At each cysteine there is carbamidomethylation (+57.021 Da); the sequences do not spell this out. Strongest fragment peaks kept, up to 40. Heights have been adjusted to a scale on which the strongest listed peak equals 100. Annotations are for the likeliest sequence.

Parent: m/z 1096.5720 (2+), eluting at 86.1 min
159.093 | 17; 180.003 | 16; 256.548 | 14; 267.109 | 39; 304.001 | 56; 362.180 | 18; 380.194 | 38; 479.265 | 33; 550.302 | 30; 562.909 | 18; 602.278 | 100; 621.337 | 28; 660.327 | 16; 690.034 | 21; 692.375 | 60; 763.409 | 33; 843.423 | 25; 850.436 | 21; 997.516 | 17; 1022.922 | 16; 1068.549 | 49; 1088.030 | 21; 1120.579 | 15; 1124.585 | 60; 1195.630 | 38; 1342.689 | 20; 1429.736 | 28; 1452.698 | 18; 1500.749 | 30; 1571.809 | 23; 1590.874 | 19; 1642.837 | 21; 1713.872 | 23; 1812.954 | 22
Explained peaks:
- y5, 602.278
- y7 +LQ, 843.423
- y10 +PAL, 1124.585
- y11 +A, 1195.630
- y12 +F, 1342.689
- y13 +S, 1429.736
- y14 +A, 1500.749
- y15 +A, 1571.809
- y16 +A, 1642.837
- y17 +A, 1713.872
- y18 +V, 1812.954
- b2 +HE, 267.109
- b3 +I, 380.194
- b4 +V, 479.265
- b5 +A, 550.302
- b6 +A, 621.337
- b7 +A, 692.375
- b8 +A, 763.409
- b9 +S, 850.436
- b10 +F, 997.516
- b11 +A, 1068.549
- b16, 1590.874
- b3-18, 362.180
Suggested sequence: HEIVAAAASFAPALLQPDDQK
Certainty: 99%
Modified residues: none; Precursor mass error: +1.0 ppm; Matched intensity: 77%; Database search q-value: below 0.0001; Species: Bos taurus; Observed mass: 2191.129 Da

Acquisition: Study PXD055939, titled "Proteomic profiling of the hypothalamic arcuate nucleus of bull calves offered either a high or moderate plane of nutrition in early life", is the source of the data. The sample is from Bos taurus. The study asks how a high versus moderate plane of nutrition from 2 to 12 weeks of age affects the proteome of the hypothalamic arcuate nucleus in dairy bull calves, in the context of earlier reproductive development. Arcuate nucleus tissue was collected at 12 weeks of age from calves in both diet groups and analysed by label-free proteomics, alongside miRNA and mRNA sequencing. The proteins had been digested by trypsin. The measurements used Q Exactive HF as the mass spectrometer and HCD for fragmentation.